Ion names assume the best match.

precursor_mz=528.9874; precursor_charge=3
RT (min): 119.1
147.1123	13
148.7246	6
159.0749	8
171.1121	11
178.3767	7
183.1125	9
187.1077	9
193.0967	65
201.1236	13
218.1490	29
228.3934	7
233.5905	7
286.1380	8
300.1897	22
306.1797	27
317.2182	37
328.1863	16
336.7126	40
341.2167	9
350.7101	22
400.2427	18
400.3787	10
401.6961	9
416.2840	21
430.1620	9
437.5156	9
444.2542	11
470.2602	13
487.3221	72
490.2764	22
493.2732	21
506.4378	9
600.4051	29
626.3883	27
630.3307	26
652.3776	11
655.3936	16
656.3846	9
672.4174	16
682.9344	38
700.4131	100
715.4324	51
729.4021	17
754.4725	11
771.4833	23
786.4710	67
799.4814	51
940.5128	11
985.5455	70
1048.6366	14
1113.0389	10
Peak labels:
147.1123,y1
218.1490,y2
317.2182,y3
416.2840,y4
487.3221,y5
600.4051,y6
715.4324,y7
786.4710,y8
626.3883,y12^2+
682.9344,y13^2+
490.2764,b3
700.4131,b5
350.7101,b5^2+
799.4814,b6
400.2427,b6^2+
985.5455,b8
493.2732,b8^2+
201.1236,y2-NH3
300.1897,y3-NH3
193.0967,a1
306.1797,a2
672.4174,a5
771.4833,a6
171.1121,internal VA
286.1380,internal VAD
341.2167,internal AVVA
Likeliest peptide: (+57.02)-YLRPLVADIAVVAK - fairly high
Modifications: carbamidomethylation on the N-terminus | Chemical formula: C74H125N19O19 | Calculated mass: 1583.9399 Da | Precursor error: +0.3 ppm | Bonds covered: 12 of 13 | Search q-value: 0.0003 | Observed mass: 1583.940 Da | Residues the ladder does not order: P4-L5

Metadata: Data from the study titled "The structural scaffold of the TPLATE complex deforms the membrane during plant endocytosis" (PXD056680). Sample: Arabidopsis thaliana. Enzyme used for proteolysis: trypsin.